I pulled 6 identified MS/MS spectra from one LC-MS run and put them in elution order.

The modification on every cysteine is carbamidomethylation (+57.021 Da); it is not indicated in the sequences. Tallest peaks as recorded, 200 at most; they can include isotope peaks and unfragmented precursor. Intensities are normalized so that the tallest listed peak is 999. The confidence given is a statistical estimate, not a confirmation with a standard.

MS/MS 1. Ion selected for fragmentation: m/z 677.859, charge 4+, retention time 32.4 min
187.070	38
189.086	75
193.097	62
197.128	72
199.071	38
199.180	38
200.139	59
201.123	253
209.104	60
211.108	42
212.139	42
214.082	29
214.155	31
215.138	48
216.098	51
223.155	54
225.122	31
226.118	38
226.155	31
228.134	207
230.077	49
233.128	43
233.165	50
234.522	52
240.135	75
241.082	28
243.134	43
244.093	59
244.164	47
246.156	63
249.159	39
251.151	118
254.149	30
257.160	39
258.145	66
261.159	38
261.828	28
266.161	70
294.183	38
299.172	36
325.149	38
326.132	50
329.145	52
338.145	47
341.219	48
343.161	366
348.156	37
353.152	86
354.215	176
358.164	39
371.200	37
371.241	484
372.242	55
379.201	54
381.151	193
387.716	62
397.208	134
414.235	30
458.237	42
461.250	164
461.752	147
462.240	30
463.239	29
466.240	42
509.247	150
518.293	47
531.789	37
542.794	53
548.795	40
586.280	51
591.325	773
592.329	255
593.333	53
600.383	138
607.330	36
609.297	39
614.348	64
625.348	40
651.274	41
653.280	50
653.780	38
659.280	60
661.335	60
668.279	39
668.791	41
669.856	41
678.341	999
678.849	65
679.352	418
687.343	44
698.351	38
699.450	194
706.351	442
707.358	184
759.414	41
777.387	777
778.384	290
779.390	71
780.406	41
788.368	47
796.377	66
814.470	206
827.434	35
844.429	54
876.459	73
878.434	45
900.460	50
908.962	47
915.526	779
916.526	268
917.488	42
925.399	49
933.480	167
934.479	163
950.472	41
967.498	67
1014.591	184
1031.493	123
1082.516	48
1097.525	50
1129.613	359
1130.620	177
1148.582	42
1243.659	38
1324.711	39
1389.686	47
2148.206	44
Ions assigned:
* 216.098 = a(2)
* 228.134 = internal GVA
* 240.135 = internal TGV-18
* 244.093 = b(2)
* 257.160 = y(2)-17
* 258.145 = internal TGV
* 294.183 = internal PPV
* 343.161 = internal GVAD
* 353.152 = a(3)
* 354.215 = y(3)-17
* 371.241 = y(3)
* 372.242 = y(3) isotope
* 381.151 = b(3)
* 458.237 = y(9)-18^2
* 466.240 = b(8)-18^2
* 509.247 = b(4)
* 531.789 = b(9)^2
* 591.325 = y(5)
* 592.329 = y(5) isotope
* 593.333 = y(5) 2nd isotope
* 706.351 = y(6)
* 707.358 = y(6) isotope
* 759.414 = y(14)^2
* 777.387 = y(7)
* 778.384 = y(7) isotope
* 779.390 = y(7) 2nd isotope
* 876.459 = y(8)
* 933.480 = y(9)
* 934.479 = y(9) isotope
* 1148.582 = y(11)
First choice: (carb)-EAHKPPVFIEKLQNTGVADGYPVR
Est. probability: 0.99
Calculated monoisotopic mass: 2707.4082 Da; Bond coverage: 12 of 23; Source protein: Palladin (PALLD, Q8WX93); Residues: 1229-1252

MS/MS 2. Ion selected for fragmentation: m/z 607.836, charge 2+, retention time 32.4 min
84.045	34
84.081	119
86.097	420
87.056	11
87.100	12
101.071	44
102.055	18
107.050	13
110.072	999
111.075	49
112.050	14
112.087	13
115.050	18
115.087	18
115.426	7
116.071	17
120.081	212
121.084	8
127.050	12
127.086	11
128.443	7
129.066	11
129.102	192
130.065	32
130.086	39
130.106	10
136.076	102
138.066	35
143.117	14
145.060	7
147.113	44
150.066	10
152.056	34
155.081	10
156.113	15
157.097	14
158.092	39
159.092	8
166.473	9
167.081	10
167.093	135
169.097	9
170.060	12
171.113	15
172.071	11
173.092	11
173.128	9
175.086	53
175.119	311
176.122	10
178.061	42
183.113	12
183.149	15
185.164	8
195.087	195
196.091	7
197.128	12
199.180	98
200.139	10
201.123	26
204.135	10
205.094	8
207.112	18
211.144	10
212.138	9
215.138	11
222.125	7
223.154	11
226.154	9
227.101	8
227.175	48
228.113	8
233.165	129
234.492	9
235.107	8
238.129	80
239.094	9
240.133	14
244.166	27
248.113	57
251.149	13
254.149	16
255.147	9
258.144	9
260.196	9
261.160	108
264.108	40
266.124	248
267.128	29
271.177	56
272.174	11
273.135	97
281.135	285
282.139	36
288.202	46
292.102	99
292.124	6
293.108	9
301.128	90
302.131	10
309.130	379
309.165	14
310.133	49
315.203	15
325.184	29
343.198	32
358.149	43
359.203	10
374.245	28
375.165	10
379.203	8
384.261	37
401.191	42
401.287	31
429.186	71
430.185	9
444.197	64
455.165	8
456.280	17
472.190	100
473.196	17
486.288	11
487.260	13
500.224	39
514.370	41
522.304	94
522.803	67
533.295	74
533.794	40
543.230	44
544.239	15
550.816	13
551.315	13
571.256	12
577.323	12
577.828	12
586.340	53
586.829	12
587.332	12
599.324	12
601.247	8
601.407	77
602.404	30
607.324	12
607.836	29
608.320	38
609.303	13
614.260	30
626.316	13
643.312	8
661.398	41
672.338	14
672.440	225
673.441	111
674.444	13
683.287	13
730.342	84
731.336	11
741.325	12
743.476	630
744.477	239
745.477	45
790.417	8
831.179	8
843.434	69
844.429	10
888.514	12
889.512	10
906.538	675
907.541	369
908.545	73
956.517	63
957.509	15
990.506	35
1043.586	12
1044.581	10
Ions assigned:
* 86.097 = Imm-L/I
* 87.056 = a(1)
* 87.100 = Imm-L/I isotope
* 110.072 = Imm-H
* 111.075 = Imm-H isotope
* 112.087 = Imm-R-17
* 115.050 = b(1)
* 136.076 = Imm-Y
* 158.092 = y(1)-17
* 167.093 = internal GH-28
* 172.071 = b(2)
* 173.128 = internal SI-28
* 175.119 = y(1)
* 176.122 = y(1) isotope
* 183.113 = internal SI-18
* 195.087 = internal GH
* 196.091 = internal GH isotope
* 199.180 = internal II-28
* 201.123 = internal SI
* 207.112 = internal YA-28
* 227.175 = internal II
* 235.107 = internal YA
* 271.177 = y(2)-17
* 273.135 = internal HY-28
* 281.135 = a(3)
* 282.139 = a(3) isotope
* 288.202 = y(2)
* 301.128 = internal HY
* 302.131 = internal HY isotope
* 309.130 = b(3)
* 310.133 = b(3) isotope
* 343.198 = internal AASI
* 358.149 = internal GHY
* 384.261 = y(3)-17
* 401.287 = y(3)
* 429.186 = internal GHYA
* 444.197 = a(4)
* 472.190 = b(4)
* 473.196 = b(4) isotope
* 514.370 = y(4)
* 522.304 = y(9)^2
* 522.803 = y(9)^2 isotope
* 543.230 = b(5)
* 550.816 = y(10)^2
* 551.315 = y(10)^2 isotope
* 599.324 = precursor-17^2
* 601.407 = y(5)
* 607.836 = precursor^2
* 614.260 = b(6)
* 672.440 = y(6)
* 673.441 = y(6) isotope
* 674.444 = y(6) 2nd isotope
* 683.287 = b(7)-18
* 743.476 = y(7)
* 744.477 = y(7) isotope
* 745.477 = y(7) 2nd isotope
* 906.538 = y(8)
* 907.541 = y(8) isotope
* 908.545 = y(8) 2nd isotope
* 1043.586 = y(9)
* 1044.581 = y(9) isotope
First choice: (carb)-AGHYAASIIIR
Est. probability: 0.99
Calculated monoisotopic mass: 1213.6568 Da; Bond coverage: 10 of 10; Source protein: Adenosine kinase (ADK, P55263); Residues: 339-349

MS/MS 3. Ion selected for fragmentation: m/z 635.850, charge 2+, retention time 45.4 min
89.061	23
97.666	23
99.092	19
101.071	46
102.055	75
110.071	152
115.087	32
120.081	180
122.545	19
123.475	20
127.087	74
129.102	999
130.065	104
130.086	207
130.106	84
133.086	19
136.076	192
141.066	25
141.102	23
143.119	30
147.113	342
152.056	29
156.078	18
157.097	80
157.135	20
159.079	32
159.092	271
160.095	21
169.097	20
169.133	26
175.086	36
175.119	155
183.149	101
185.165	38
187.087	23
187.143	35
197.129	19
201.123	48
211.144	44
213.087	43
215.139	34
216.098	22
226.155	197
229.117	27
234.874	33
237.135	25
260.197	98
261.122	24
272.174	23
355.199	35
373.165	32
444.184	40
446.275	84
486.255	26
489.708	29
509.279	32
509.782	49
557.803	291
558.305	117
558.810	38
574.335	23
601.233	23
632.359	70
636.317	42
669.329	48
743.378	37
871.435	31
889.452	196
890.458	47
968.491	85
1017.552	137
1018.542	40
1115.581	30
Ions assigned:
* 101.071 = Imm-Q
* 102.055 = Imm-E
* 129.102 = a(1)
* 130.086 = y(1)-17
* 130.106 = a(1) isotope
* 147.113 = y(1)
* 157.097 = b(1)
* 159.092 = Imm-W
* 160.095 = Imm-W isotope
* 226.155 = a(2)
* 260.197 = y(2)
* 355.199 = internal PKE
* 373.165 = internal WW
* 444.184 = internal EQW
* 446.275 = y(3)
* 509.279 = y(7)^2
* 557.803 = y(8)^2
* 558.305 = y(8)^2 isotope
* 558.810 = y(8)^2 2nd isotope
* 632.359 = y(4)
* 889.452 = y(6)
* 890.458 = y(6) isotope
* 1017.552 = y(7)
First choice: (carb)-IPKEQWWLK
Est. probability: 0.99
Calculated monoisotopic mass: 1269.6870 Da; Bond coverage: 7 of 8

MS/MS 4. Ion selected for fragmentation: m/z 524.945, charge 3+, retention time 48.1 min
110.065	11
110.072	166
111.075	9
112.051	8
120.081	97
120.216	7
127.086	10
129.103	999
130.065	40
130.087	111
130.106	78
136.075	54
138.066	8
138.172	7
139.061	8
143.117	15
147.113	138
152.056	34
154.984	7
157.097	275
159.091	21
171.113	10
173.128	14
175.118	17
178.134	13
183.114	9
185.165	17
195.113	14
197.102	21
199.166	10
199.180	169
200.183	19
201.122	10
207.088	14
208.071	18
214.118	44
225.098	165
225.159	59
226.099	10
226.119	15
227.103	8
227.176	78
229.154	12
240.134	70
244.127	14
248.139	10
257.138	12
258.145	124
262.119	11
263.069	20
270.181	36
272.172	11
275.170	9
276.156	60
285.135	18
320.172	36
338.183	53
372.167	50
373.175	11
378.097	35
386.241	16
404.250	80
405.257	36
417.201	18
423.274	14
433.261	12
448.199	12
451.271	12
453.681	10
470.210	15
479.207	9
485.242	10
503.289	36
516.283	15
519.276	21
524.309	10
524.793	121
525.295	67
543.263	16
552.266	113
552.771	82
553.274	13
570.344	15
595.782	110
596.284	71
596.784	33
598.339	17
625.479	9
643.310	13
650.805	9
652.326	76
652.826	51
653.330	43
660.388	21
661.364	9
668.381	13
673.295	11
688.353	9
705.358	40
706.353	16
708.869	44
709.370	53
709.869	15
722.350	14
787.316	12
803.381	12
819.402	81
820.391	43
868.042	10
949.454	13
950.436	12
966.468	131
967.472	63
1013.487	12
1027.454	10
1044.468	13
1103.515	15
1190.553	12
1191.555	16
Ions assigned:
* 110.072 = Imm-H
* 111.075 = Imm-H isotope
* 120.081 = Imm-F
* 129.103 = a(1)
* 130.087 = y(1)-17
* 130.106 = a(1) isotope
* 147.113 = y(1)
* 157.097 = b(1)
* 159.091 = Imm-W
* 173.128 = internal LS-28
* 183.114 = internal LS-18
* 197.102 = internal SH-28
* 199.180 = internal LL-28
* 200.183 = internal LL-28 isotope
* 201.122 = internal LS
* 207.088 = internal SH-18
* 225.098 = internal SH
* 226.099 = internal SH isotope
* 227.176 = internal LL
* 244.127 = internal DK
* 257.138 = internal HF-28
* 258.145 = y(2)-18
* 262.119 = internal FN
* 270.181 = b(2)
* 276.156 = y(2)
* 285.135 = internal HF
* 320.172 = internal LSH-18
* 338.183 = internal LSH
* 372.167 = internal SHF
* 386.241 = y(3)-18
* 404.250 = y(3)
* 405.257 = y(3) isotope
* 448.199 = internal FNW
* 519.276 = y(4)
* 543.263 = y(8)-18^2
* 552.266 = y(8)^2
* 552.771 = y(8)^2 isotope
* 553.274 = y(8)^2 2nd isotope
* 595.782 = y(9)^2
* 596.284 = y(9)^2 isotope
* 596.784 = y(9)^2 2nd isotope
* 652.326 = y(10)^2
* 652.826 = y(10)^2 isotope
* 653.330 = y(10)^2 2nd isotope
* 705.358 = y(5)
* 708.869 = y(11)^2
* 709.370 = y(11)^2 isotope
* 709.869 = y(11)^2 2nd isotope
* 819.402 = y(6)
* 966.468 = y(7)
* 967.472 = y(7) isotope
* 1190.553 = y(9)
* 1191.555 = y(9) isotope
First choice: (carb)-ILLSHFNWDKEK
Est. probability: 0.99
Calculated monoisotopic mass: 1571.8096 Da; Bond coverage: 11 of 11; Source protein: E3 ubiquitin-protein ligase ARIH1 (ARIH1, Q9Y4X5); Residues: 133-144

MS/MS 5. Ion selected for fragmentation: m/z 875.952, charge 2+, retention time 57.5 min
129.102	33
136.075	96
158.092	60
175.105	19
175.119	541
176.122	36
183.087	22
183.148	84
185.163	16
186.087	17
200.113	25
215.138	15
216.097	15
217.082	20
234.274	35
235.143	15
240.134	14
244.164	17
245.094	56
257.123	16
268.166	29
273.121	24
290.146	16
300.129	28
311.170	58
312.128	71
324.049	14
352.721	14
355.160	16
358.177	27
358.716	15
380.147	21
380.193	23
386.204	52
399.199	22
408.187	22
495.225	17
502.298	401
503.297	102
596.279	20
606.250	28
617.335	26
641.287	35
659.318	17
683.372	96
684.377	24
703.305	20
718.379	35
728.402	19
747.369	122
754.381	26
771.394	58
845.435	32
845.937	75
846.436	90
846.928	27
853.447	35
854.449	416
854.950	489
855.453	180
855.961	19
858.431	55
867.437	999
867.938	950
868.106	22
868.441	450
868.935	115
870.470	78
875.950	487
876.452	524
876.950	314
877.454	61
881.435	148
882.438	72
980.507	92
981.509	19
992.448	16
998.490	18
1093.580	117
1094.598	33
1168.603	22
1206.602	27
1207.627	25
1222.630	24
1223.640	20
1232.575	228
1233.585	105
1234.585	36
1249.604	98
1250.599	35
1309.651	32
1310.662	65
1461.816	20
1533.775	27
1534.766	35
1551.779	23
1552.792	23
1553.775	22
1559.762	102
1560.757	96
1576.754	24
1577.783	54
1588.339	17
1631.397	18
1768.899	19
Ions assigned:
* 136.075 = Imm-Y
* 158.092 = y(1)-17
* 175.119 = y(1)
* 176.122 = y(1) isotope
* 200.113 = b(1)
* 217.082 = internal SE
* 273.121 = y(2)-17
* 290.146 = y(2)
* 312.128 = b(2)-17
* 380.147 = internal YTD
* 386.204 = y(3)-17
* 502.298 = y(4)
* 503.297 = y(4) isotope
* 617.335 = y(5)
* 641.287 = b(5)-17
* 718.379 = y(6)
* 754.381 = b(6)-17
* 771.394 = b(6)
* 853.447 = b(7)-17
* 867.437 = precursor-17^2
* 867.938 = precursor-17^2 isotope
* 868.441 = precursor-17^2 2nd isotope
* 868.935 = precursor-17^2 3rd isotope
* 870.470 = b(7)
* 875.950 = precursor^2
* 876.452 = precursor^2 isotope
* 876.950 = precursor^2 2nd isotope
* 877.454 = precursor^2 3rd isotope
* 881.435 = y(7)
* 882.438 = y(7) isotope
* 980.507 = y(8)
* 981.509 = y(8) isotope
* 1093.580 = y(9)
* 1222.630 = y(10)
* 1223.640 = y(10) isotope
* 1232.575 = b(10)-17
* 1233.585 = b(10)-17 isotope
* 1234.585 = b(10)-17 2nd isotope
* 1249.604 = b(10)
* 1250.599 = b(10) isotope
* 1309.651 = y(11)
* 1533.775 = y(13)-18
* 1534.766 = y(13)-17
* 1551.779 = y(13)
* 1552.792 = y(13) isotope
* 1559.762 = b(13)-17
* 1560.757 = b(13)-17 isotope
* 1576.754 = b(13)
First choice: (carb)-RELSELVYTDVLDR
Est. probability: 0.99
Calculated monoisotopic mass: 1749.8897 Da; Bond coverage: 11 of 13; Source protein: Marginal zone B- and B1-cell-specific protein (MZB1, Q8WU39); Residues: 80-93

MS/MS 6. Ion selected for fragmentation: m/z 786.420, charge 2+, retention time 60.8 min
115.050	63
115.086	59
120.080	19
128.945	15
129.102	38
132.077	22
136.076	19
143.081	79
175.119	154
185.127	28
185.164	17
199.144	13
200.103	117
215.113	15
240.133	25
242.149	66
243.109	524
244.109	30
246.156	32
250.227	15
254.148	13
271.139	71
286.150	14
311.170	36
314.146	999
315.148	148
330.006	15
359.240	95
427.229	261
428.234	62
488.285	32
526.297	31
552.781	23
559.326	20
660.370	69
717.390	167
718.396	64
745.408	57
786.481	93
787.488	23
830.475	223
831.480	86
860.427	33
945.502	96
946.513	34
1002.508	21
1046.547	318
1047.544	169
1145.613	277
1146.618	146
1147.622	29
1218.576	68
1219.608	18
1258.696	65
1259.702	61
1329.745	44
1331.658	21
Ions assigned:
* 115.050 = b(1)
* 175.119 = y(1)
* 185.127 = internal AL
* 200.103 = internal QA
* 215.113 = a(2)
* 243.109 = b(2)
* 244.109 = b(2) isotope
* 246.156 = y(2)
* 286.150 = a(3)
* 314.146 = b(3)
* 315.148 = b(3) isotope
* 359.240 = y(3)
* 427.229 = b(4)
* 428.234 = b(4) isotope
* 488.285 = y(4)
* 526.297 = b(5)
* 559.326 = y(5)
* 660.370 = y(6)
* 717.390 = y(7)
* 718.396 = y(7) isotope
* 830.475 = y(8)
* 831.480 = y(8) isotope
* 945.502 = y(9)
* 946.513 = y(9) isotope
* 1046.547 = y(10)
* 1047.544 = y(10) isotope
* 1145.613 = y(11)
* 1146.618 = y(11) isotope
* 1147.622 = y(11) 2nd isotope
* 1258.696 = y(12)
* 1259.702 = y(12) isotope
* 1329.745 = y(13)
First choice: (carb)-AQALVTDLGTAELAR
Est. probability: 0.99
Calculated monoisotopic mass: 1570.8315 Da; Bond coverage: 14 of 14; Source protein: RAS protein activator like-3 (RASAL3, Q86YV0); Residues: 476-490

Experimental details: The sample originates from Homo sapiens. Enzymatic digestion was performed using trypsin. Fragmentation method: HCD.